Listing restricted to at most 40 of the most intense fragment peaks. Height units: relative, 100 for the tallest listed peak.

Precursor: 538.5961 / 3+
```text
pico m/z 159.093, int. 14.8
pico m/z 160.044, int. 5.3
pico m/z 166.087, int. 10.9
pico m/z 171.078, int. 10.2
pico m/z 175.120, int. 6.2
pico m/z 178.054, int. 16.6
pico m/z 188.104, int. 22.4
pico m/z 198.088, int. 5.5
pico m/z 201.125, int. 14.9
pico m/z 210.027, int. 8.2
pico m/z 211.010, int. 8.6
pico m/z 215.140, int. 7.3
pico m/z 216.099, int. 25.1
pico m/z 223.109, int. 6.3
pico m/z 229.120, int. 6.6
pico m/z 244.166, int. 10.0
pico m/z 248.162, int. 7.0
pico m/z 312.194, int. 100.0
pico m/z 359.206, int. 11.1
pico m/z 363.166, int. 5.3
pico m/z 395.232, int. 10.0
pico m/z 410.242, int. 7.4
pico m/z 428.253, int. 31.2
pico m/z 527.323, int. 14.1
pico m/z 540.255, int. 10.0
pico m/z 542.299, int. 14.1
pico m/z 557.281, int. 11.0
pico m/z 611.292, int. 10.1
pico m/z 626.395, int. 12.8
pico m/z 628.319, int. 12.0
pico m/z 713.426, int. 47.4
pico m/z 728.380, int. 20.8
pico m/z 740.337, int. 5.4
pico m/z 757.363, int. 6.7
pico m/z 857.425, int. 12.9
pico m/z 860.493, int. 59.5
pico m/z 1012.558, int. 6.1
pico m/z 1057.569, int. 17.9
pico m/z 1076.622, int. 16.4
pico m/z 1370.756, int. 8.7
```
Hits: {"NRK(carb)DAEEWFFTK": "60%", "(carb)-NRKDAEEWFFTK": "25%"}
Explained peaks for the first candidate:
W immonium	159.093
y2	248.162
y3	395.232
b4-NH3	540.255
y4	542.299
b4	557.281
b5-NH3	611.292
b5	628.319
y5	728.380
b6-NH3	740.337
b6	757.363
y6	857.425

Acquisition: Sample organism: Homo sapiens. Cleavage enzyme: trypsin. Acquisition was done on Orbitrap Exploris 480. Where isotope peaks gave a fragment's charge, it was converted to its singly charged m/z.